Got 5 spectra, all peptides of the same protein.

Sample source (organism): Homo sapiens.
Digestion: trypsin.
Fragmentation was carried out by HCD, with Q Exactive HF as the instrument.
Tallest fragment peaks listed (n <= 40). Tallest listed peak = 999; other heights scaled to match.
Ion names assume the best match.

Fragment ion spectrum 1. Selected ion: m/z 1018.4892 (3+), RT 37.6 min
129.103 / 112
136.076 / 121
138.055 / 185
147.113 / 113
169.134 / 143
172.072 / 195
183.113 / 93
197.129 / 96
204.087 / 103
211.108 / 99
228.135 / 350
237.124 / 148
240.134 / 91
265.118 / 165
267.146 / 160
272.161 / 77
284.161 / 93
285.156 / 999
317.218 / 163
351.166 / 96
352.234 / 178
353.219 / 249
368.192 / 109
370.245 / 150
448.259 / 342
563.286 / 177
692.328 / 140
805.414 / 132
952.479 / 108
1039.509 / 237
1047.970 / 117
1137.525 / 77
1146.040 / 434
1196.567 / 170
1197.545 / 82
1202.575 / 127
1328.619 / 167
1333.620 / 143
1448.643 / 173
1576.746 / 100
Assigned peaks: 147.113 (y1 +K) | 317.218 (y3 +GL) | 448.259 (y4 +M) | 563.286 (y5 +D) | 692.328 (y6 +E) | 805.414 (y7 +L) | 952.479 (y8 +F) | 1039.509 (y9 +S) | 1202.575 (y10 +Y) | 1333.620 (y11 +M) | 1448.643 (y12 +D) | 1576.746 (y13 +K) | 1047.970 (y18^2) | 1146.040 (y20^2 +PV) | 1196.567 (y21^2 +T) | 1328.619 (y23^2 +TY) | 228.135 (b2 +IN) | 285.156 (b3 +G) | 129.103 (y1-18) | 1137.525 (y20-17^2) | 211.108 (b2-17) | 267.146 (b3-18) | 169.134 (internal PV-28) | 172.072 (internal NG) | 197.129 (internal PV) | 237.124 (internal TY-28) | 265.118 (internal TY) | 272.161 (internal GIT) | 284.161 (internal PVS) | 136.076 (imm(Y))
Matches:
1. INGITYTPVSSTNEKDMYSFLEDMGLK (0.99)

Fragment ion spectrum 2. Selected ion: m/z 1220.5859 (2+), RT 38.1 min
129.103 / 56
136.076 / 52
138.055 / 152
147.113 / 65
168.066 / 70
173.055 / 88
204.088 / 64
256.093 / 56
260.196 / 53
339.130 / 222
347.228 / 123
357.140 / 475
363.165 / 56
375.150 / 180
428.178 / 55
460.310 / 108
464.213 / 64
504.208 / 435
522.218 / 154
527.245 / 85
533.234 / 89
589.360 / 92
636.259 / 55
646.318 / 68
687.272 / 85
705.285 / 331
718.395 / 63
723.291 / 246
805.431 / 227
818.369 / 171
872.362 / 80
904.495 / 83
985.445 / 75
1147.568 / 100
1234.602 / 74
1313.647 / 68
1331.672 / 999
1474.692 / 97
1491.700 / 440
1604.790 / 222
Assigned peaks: 147.113 (y1 +K) | 260.196 (y2 +L) | 347.228 (y3 +S) | 460.310 (y4 +L) | 589.360 (y5 +E) | 718.395 (y6 +E) | 805.431 (y7 +S) | 904.495 (y8 +V) | 1147.568 (y11 +GGE) | 1234.602 (y12 +S) | 1331.672 (y13 +P) | 1491.700 (y14 +C(cam)) | 1604.790 (y15 +L) | 173.055 (b1 +(carb)-E) | 375.150 (b3 +TT) | 522.218 (b4 +F) | 636.259 (b5 +N) | 723.291 (b6 +S) | 129.103 (y1-18) | 1313.647 (y13-18) | 1474.692 (y14-17) | 256.093 (b2-18) | 357.140 (b3-18) | 504.208 (b4-18) | 705.285 (b6-18) | 818.369 (b7-18) | 363.165 (internal TFN) | 428.178 (internal PSGGE) | 464.213 (internal TTFN) | 527.245 (internal PSGGEV)
Matches:
1. (carb)-ETTFNSLLC(cam)PSGGEVSEELSLK (0.90)

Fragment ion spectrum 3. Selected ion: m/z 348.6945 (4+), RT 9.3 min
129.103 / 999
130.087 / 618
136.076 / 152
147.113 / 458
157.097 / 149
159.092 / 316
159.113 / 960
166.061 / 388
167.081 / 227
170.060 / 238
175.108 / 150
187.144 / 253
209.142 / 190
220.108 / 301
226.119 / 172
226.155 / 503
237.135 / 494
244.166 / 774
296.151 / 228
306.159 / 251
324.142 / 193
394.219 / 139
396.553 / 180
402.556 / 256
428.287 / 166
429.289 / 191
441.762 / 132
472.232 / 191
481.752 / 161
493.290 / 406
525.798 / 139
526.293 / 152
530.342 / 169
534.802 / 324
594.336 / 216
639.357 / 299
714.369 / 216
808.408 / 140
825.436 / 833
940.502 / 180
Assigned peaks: 147.113 (y1 +K) | 244.166 (y2 +P) | 441.762 (y7^2) | 534.802 (y8^2 +W) | 402.556 (y9^3 +H) | 129.103 (y1-18) | 130.087 (y1-17) | 226.155 (y2-18) | 525.798 (y8-18^2) | 526.293 (y8-17^2) | 306.159 (b3-18) | 159.113 (a2) | 472.232 (internal WER) | 159.092 (imm(W))
Matches:
1. SVHWERPQKPK (0.99)

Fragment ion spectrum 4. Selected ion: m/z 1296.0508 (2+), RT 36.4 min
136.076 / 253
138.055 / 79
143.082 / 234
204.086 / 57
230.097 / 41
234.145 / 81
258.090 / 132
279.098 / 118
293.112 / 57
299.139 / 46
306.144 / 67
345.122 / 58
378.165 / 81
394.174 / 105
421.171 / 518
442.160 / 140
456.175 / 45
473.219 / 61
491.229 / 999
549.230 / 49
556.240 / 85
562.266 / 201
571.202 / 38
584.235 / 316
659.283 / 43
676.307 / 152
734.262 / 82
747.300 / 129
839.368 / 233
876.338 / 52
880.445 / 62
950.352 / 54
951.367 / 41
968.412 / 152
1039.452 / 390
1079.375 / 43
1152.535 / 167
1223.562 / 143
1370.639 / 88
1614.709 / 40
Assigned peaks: 234.145 (y2 +SK) | 394.174 (y3 +C(cam)) | 491.229 (y4 +P) | 562.266 (y5 +A) | 676.307 (y6 +N) | 839.368 (y7 +Y) | 968.412 (y8 +E) | 1039.452 (y9 +A) | 1152.535 (y10 +I) | 1223.562 (y11 +A) | 1370.639 (y12 +F) | 1614.709 (y14 +DE) | 143.082 (b1 +(carb)-V) | 306.144 (b2 +Y) | 421.171 (b3 +D) | 584.235 (b4 +Y) | 747.300 (b5 +Y) | 876.338 (b6 +E) | 473.219 (y4-18) | 659.283 (y6-17) | 556.240 (a4) | 230.097 (internal PC(cam)-28) | 258.090 (internal PC(cam)) | 279.098 (internal YD) | 293.112 (internal YE) | 345.122 (internal PC(cam)S) | 442.160 (internal YDY) | 456.175 (internal YYE) | 571.202 (internal DYYE) | 136.076 (imm(Y))
Matches:
1. (carb)-VYDYYETDEFAIAEYNAPC(cam)SK (0.90)

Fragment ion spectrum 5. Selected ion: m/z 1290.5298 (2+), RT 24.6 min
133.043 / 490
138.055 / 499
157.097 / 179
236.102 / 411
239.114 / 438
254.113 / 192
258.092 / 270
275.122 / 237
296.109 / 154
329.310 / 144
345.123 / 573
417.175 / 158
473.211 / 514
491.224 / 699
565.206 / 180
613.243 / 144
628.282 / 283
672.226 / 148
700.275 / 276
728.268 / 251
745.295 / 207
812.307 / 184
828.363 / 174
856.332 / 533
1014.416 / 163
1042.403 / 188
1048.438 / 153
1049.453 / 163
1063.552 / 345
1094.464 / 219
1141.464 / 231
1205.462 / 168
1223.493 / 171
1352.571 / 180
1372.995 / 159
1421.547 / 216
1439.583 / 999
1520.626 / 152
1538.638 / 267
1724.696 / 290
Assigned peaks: 491.224 (y4) | 628.282 (y5 +H) | 828.363 (y7 +EA) | 1094.464 (y9 +HE) | 1223.493 (y10 +E) | 1352.571 (y11 +E) | 1439.583 (y12 +S) | 1538.638 (y13 +V) | 1724.696 (y14 +W) | 345.123 (b3 +SPC(cam)) | 565.206 (b5 +YG) | 728.268 (b6 +Y) | 856.332 (b7 +Q) | 1042.403 (b8 +W) | 1141.464 (b9 +V) | 473.211 (y4-18) | 1421.547 (y12-18) | 1520.626 (y13-18) | 157.097 (a2) | 700.275 (a6) | 1014.416 (a8) | 239.114 (internal HT) | 258.092 (internal PC(cam)) | 275.122 (internal HH) | 133.043 (imm(C(cam)))
Matches:
1. SPC(cam)YGYQWVSEEHEEAHHTAY (0.99)

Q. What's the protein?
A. Alpha-2-macroglobulin (A2M, P01023).

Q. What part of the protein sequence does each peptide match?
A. SPCYGYQWVSEEHEEAHHTAY (429-449), INGITYTPVSSTNEKDMYSFLEDMGLK (650-676), ETTFNSLLCPSGGEVSEELSLK (913-934), SVHWERPQKPK (1180-1190), VYDYYETDEFAIAEYNAPCSK (1449-1469).

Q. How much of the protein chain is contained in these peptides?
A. In residues: 102 of 1474, or 7%.